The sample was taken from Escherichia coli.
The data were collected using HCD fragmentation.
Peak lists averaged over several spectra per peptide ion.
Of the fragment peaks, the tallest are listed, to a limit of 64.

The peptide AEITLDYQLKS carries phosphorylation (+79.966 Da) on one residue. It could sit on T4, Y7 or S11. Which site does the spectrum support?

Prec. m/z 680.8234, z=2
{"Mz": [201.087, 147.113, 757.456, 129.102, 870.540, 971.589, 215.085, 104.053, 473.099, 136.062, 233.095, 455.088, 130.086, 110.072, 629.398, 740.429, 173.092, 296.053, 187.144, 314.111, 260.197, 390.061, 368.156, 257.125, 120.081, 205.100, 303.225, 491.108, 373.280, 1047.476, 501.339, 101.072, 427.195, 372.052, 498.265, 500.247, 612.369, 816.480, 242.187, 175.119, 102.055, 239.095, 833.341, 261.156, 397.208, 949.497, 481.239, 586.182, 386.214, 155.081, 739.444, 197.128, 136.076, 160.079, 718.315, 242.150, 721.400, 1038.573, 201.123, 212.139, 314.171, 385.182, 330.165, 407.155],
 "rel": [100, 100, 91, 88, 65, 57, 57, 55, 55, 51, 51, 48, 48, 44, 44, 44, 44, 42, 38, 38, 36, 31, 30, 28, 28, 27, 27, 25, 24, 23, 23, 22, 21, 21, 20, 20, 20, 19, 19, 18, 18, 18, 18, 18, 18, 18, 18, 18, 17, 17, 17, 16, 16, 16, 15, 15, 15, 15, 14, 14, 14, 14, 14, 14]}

When tested against y2 at 314.111 and y3 at 427.195, the placement at S11 holds and the placement at Y7 does not. For y2 at 314.111, y3 at 427.195 and y6 at 833.341, S11 gives a match and placement on T4 gives none. Site: S11. Peptide: AEITLDYQLKS(+79.97).

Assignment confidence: 0.95
Fragment ions: 101.07 = imm(Q), 102.06 = imm(E), 136.08 = imm(Y), 173.09 = a2, 201.09 = b2, 314.11 = y2, 314.17 = b3, 397.21 = b4-18, 427.20 = y3, 718.32 = y5, 833.34 = y6, 949.50 = y8-98, 1047.48 = y8